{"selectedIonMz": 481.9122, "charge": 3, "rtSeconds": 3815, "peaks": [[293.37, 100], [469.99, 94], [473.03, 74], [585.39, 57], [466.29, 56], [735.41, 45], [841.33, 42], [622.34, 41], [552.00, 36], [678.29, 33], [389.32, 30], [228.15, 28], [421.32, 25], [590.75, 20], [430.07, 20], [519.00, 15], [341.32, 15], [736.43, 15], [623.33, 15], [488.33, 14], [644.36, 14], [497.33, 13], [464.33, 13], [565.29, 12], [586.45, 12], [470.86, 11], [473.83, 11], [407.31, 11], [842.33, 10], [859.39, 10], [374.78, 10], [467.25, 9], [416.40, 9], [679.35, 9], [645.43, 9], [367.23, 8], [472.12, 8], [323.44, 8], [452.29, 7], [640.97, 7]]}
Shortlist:
- ESGHGIDYPVTIR (prob. 90%)
Modifications: none
Precursor mass error: -0.4 ppm
Intensity explained: 38%
Bonds covered: 4 of 12
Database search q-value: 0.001
Precursor neutral mass: 1442.715 Da
Peak assignments: 293.37 [y5^2], 469.99 [b9-H2O^2], 585.39 [y5], 389.32 [y3], 421.32 [b8-H2O^2], 430.07 [b8^2], 488.33 [y4], 586.45 [y5+i], 859.39 [b8], 374.78 [y6^2]

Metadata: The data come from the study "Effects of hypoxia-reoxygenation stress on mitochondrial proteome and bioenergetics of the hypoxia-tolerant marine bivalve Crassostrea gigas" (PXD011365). Source species: Magallana gigas. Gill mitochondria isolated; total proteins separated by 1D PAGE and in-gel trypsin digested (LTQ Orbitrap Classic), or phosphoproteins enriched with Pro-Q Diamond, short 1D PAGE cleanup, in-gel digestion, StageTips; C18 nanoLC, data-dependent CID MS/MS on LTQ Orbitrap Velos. Recorded for this sample: material: gill mitochondria; extract: phosphoprotein-enriched mitochondrial proteins. The peptides result from digestion with trypsin. Dissociation method: CID. Fragment tolerance: 0.5 m/z.